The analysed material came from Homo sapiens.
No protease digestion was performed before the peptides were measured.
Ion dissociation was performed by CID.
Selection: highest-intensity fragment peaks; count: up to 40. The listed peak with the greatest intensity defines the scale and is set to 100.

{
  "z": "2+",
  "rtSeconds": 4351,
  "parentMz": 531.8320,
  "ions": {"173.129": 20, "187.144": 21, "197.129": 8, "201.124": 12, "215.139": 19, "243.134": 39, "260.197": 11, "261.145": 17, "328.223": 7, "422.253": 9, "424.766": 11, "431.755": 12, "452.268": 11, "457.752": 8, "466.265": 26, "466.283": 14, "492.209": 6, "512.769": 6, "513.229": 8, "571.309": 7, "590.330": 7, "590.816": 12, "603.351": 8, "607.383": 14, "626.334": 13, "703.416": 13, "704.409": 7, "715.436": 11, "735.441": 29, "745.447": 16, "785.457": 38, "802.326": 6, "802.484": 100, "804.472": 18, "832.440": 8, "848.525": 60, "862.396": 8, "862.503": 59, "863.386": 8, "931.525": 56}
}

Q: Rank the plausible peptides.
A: {"TLIQFTVKL": "near certain, 99%"}

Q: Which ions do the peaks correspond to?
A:
y2 +KL 260.197
y5 +FTV 607.383
y6 +Q 735.441
y7 +I 848.525
y7^2 424.766
b2 +TL 215.139
b3 +I 328.223
b5 +QF 603.351
b8^2 +TVK 466.283
b2-H2O 197.129
b7-H2O 785.457
a2 187.144
Probably co-isolated: SLFNKLVEL [z=2] - b2 201.124, y2 261.145, b5 590.330, b6 703.416, y6 715.436, b7 802.484, y7 862.503, b8 931.525